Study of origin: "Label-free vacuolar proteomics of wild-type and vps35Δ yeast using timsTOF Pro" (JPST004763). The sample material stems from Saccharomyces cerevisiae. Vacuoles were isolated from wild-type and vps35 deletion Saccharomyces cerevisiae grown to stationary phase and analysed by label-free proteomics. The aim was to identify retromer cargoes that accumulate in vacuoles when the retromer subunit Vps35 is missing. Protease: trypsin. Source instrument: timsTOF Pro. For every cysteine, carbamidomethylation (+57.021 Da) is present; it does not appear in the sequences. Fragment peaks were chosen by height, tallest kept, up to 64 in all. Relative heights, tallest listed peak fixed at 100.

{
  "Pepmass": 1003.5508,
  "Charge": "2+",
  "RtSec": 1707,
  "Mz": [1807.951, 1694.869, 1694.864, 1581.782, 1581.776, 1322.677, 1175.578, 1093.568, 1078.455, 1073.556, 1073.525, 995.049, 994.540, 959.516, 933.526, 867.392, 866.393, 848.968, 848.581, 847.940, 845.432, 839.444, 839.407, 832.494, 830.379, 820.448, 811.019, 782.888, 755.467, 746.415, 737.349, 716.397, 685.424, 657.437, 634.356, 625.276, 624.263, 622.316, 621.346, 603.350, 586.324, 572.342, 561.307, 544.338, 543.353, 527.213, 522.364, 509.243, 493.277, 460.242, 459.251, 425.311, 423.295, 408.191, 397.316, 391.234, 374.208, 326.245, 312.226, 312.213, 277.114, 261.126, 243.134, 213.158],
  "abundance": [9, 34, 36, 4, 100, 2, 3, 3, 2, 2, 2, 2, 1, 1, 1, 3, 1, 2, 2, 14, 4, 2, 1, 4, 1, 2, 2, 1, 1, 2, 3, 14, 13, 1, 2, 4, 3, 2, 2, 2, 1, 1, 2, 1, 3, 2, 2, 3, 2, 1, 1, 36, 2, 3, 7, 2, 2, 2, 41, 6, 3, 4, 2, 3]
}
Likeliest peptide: VVILPYFTDIEPDLFPK
Confidence: 99%
Next best: none close
PTMs: none
Precursor error: +2.9 ppm
Backbone bonds with an ion: 10 of 16
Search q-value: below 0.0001
Precursor neutral mass: 2005.087 Da
Stretches of unproven order: D9-I10, P12-L14, F15-K17
Annotated peaks:
mz,ion
213.16,int VI
243.13,int IE
312.23,b3+
326.25,int VIL
374.21,y3-NH3+
391.23,y3+
397.32,a4+
408.19,int PYF
423.30,int VILP
425.31,b4+
522.36,b5+
527.21,int YFTD
624.26,int PYFTD
657.44,a6+
685.42,b6+
716.40,y6+
737.35,int PYFTDI
782.89,y13-NH3++
832.49,b7+
845.43,y7+
847.94,y14++
994.54,parent-H2O++
995.05,parent-H2O++ 13C
1073.56,y9+
1581.78,y13+
1694.87,y14+
1807.95,y15+